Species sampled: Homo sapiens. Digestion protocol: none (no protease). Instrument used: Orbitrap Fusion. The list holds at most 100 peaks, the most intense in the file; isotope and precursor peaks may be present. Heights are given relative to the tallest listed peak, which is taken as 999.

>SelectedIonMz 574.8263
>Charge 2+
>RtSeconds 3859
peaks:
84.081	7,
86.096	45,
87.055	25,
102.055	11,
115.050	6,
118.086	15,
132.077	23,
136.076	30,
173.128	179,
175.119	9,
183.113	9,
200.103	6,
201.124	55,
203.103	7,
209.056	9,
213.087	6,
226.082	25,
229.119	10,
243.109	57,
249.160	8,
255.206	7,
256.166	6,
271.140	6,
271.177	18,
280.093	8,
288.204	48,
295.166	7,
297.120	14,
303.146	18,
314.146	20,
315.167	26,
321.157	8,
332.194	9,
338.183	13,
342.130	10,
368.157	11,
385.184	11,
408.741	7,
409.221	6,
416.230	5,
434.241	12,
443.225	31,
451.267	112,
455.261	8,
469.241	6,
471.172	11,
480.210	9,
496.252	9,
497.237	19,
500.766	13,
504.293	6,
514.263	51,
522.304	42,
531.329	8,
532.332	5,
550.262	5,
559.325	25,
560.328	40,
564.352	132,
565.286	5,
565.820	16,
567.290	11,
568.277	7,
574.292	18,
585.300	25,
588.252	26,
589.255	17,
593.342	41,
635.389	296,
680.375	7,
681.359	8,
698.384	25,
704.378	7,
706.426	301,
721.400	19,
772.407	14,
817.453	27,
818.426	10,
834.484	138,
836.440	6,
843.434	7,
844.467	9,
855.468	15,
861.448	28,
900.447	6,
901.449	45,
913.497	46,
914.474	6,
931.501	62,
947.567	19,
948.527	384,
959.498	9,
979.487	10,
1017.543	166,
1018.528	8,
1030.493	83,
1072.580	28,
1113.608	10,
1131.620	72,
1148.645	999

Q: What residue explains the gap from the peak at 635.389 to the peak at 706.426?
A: Peak-to-peak difference 71.037; matches alanine (A), residue mass 71.037.

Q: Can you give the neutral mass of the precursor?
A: In daltons, 1147.638, from (m/z − 1.00728) × 2.

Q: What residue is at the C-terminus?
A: Leucine or isoleucine, i.e. L/I.

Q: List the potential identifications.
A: SLNQAALYRL, 0.99

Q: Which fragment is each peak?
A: 288.204 = y2 | 451.267 = y3 | 564.352 = y4 | 635.389 = y5 | 706.426 = y6 | 834.484 = y7 | 948.527 = y8 | 201.124 = b2 | 315.167 = b3 | 443.225 = b4 | 514.263 = b5 | 585.300 = b6 | 698.384 = b7 | 861.448 = b8 | 1017.543 = b9 | 271.177 = y2-NH3 | 434.241 = y3-NH3 | 817.453 = y7-NH3 | 931.501 = y8-NH3 | 183.113 = b2-H2O | 496.252 = b5-H2O | 497.237 = b5-NH3 | 567.290 = b6-H2O | 568.277 = b6-NH3 | 680.375 = b7-H2O | 681.359 = b7-NH3 | 843.434 = b8-H2O | 500.766 = b9-NH3++ | 173.128 = a2 | 565.820 = parent-H2O++ | 1148.645 = parent | 200.103 = QA internal | 243.109 = NQ internal | 256.166 = AAL internal | 271.140 = QAA internal | 314.146 = NQA internal | 385.184 = NQAA internal | 504.293 = ALYR internal | 86.096 = imm(L/I) | 87.055 = imm(N) | 136.076 = imm(Y)